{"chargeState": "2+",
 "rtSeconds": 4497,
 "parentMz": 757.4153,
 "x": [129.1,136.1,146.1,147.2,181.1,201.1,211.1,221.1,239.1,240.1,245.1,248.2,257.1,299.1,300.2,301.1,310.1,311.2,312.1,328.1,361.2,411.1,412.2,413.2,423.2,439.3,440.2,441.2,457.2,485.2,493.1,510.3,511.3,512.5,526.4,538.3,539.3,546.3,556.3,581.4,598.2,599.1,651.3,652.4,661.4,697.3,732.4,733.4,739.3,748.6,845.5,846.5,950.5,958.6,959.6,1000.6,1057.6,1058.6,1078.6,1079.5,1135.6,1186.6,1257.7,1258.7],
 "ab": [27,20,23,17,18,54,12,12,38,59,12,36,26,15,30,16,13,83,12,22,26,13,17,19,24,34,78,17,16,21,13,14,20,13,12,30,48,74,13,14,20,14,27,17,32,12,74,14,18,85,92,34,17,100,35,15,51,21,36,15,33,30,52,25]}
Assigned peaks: 129.1 y1-H2O; 147.2 y1; 239.1 b2-H2O; 240.1 b2-NH3; 248.2 y2; 257.1 b2; 300.2 a3; 310.1 b3-H2O; 311.2 b3-NH3; 328.1 b3; 361.2 y3; 423.2 y8++; 439.3 b4-H2O; 440.2 b4-NH3; 441.2 b4-NH3 13C; 457.2 b4; 538.3 b5-H2O; 539.3 b5-NH3; 546.3 y5; 556.3 b5; 651.3 b6-H2O; 661.4 y6; 732.4 y7; 733.4 y7 13C; 748.6 precursor-H2O++; 845.5 y8; 846.5 y8 13C; 950.5 b9-H2O; 958.6 y9; 959.6 y9 13C; 1057.6 y10; 1058.6 y10 13C; 1135.6 b11-H2O; 1186.6 y11; 1257.7 y12; 1258.7 y12 13C
Best match: QQAEVILADGQITK
Confidence: 99%
PTMs: none
Formula: C65H112N18O23
Calculated mass: 1512.8148 Da
Share of listed intensity explained: 74%
Backbone bonds with an ion: 11 of 13
Precursor neutral mass: 1512.816 Da

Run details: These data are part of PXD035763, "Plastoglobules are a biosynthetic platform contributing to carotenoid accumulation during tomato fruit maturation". Sampled organism(s): Solanum lycopersicum. Experimental condition: strain: Micro-Tom; material: fruit plastoglobules. For digestion, trypsin was used. The mass spectrometer was Orbitrap Exploris 480. Expect fragment mass errors of up to 0.5 m/z.